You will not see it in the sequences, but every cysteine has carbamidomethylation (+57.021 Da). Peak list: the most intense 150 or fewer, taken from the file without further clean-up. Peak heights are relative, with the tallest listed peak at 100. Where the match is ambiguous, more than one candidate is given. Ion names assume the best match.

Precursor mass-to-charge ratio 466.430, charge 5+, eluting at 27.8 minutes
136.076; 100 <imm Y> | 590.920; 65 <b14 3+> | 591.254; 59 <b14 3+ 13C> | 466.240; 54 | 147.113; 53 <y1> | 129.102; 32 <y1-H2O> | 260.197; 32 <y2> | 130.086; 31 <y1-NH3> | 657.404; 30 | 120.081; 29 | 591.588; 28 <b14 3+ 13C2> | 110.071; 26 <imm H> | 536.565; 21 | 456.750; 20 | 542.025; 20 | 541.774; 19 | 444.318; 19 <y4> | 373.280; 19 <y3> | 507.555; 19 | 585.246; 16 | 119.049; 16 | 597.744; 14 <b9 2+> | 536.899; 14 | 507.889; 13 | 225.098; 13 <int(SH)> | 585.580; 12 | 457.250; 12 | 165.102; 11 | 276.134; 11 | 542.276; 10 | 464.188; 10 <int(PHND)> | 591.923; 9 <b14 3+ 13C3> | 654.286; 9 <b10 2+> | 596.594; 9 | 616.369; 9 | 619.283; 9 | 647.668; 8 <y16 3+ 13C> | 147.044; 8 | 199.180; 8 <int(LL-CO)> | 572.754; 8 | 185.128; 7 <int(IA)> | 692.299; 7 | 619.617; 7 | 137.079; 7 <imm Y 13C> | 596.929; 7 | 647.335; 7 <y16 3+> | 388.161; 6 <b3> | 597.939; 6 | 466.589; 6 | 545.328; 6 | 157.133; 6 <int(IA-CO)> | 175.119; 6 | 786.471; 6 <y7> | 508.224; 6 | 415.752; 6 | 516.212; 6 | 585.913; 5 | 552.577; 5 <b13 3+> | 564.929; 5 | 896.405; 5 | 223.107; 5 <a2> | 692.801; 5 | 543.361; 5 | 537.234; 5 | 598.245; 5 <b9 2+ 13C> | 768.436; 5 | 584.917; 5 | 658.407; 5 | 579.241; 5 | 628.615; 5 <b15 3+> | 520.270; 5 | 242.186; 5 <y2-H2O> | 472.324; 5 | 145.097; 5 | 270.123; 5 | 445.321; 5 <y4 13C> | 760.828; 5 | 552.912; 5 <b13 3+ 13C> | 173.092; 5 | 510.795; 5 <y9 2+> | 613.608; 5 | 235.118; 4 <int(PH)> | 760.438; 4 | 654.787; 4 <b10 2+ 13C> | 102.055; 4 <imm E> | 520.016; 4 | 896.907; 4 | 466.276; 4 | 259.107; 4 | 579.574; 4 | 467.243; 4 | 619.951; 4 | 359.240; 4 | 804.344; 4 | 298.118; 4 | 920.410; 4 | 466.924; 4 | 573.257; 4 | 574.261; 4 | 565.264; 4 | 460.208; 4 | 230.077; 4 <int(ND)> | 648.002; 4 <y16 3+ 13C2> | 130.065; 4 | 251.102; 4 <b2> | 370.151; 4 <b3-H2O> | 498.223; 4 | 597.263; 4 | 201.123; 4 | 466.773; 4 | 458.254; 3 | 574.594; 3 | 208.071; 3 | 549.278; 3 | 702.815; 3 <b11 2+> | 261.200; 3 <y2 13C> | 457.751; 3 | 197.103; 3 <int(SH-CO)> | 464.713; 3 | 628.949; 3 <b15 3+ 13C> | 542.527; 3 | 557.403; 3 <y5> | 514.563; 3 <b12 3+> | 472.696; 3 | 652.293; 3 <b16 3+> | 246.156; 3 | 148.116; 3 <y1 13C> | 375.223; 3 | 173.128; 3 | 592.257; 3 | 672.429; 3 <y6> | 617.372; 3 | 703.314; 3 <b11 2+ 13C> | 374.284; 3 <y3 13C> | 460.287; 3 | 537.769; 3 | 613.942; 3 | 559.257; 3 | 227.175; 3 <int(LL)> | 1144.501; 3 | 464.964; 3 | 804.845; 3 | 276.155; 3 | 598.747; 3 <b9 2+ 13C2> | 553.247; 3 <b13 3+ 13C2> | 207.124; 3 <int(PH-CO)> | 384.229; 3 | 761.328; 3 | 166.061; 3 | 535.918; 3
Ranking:
1. YSHYNERDEIPHNDIALLK isolated at M+1, 90%
Theoretical neutral mass: 2326.1342 Da
Share of listed intensity explained: 50%
Cleavages seen: 12 of 18
From protein: Factor VII-activating protease (HABP2, Q14520)
Residues: 398-416
Precursor neutral mass: 2327.114 Da (M+1 peak)
Residues the ladder does not order: Y1-S2, Y4-E9

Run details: Sample species: Homo sapiens. Experimental condition: material: blood plasma; clinical group: obesity; extract: undepleted plasma digest. For digestion, trypsin was used. The technique used to fragment the peptides was HCD.